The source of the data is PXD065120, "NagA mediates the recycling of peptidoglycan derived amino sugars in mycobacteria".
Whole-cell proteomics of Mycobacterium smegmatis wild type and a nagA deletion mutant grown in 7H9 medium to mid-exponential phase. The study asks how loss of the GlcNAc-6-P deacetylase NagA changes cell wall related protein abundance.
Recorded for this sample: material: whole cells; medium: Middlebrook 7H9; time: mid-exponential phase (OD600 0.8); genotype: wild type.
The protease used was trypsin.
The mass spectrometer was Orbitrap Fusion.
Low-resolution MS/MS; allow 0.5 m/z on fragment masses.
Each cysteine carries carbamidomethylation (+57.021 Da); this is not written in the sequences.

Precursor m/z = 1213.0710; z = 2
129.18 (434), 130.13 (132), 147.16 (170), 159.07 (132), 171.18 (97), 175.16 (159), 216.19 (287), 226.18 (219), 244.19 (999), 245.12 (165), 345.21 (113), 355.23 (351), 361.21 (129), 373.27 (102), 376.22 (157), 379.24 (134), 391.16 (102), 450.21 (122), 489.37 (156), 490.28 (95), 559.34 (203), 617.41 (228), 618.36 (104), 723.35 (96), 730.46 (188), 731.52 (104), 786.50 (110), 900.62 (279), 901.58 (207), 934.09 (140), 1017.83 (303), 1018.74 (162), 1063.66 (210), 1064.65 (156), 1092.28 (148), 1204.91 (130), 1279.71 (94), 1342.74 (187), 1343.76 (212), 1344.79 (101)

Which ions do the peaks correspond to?
y1-H2O = 129.18, y1 = 147.16, imm. W = 159.07, b2 = 216.19, y2-H2O = 226.18, y2 = 244.19, y3-H2O = 355.23, b3-H2O = 361.21, y3 = 373.27, b3 = 379.24, b4 = 450.21, y4 = 559.34, b7 = 723.35, y6 = 786.50, b16²⁺ = 934.09

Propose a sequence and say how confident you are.
SKYASGEFFDKYTDQVWEPK (confident)

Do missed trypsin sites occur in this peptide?
The sequence shows 2: after K2 and K11.

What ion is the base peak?
Ion: y2. m/z: 244.19. Corresponds to the last 2 residues (PK), charge 1+.

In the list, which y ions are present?
y1, y2, y3, y4 and y6.

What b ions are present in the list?
b2, b3, b4, b7 and b16.